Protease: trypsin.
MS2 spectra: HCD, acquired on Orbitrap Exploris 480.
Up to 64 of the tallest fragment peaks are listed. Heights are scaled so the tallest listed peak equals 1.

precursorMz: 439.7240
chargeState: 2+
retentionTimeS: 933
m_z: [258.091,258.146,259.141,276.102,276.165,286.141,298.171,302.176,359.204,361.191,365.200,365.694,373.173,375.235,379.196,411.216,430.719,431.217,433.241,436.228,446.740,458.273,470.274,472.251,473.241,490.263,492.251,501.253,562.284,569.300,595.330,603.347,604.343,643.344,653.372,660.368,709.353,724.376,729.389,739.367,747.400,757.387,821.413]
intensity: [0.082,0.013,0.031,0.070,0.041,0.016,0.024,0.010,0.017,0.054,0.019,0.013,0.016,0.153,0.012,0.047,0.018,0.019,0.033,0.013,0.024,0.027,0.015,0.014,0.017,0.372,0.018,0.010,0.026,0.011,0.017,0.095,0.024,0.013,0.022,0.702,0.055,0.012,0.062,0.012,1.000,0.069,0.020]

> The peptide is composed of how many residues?
Its length is 8 residues.

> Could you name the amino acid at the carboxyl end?
R (arginine).

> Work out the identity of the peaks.
276.165 -> y2 +TR, 375.235 -> y3 +V, 490.263 -> y4 +D, 603.347 -> y5 +I, 302.176 -> y5^2, 660.368 -> y6 +G, 747.400 -> y7 +S, 276.102 -> b3 +MSG, 259.141 -> y2-17, 472.251 -> y4-18, 473.241 -> y4-17, 643.344 -> y6-17, 729.389 -> y7-18, 365.200 -> y7-18^2, 365.694 -> y7-17^2, 258.091 -> b3-18, 430.719 -> parent-18^2, 258.146 -> SGI internal, 286.141 -> GID internal, 373.173 -> SGID internal, 431.217 -> parent-18^2 iso1

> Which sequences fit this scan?
MSGIDVTR, near certain, 99%
Looks chimeric with: ELAAHHVGGQLSVAPEHVSPR (5+, m/z 439.03): 359.204 -> y3, 458.273 -> y4, 595.330 -> y5, 724.376 -> y6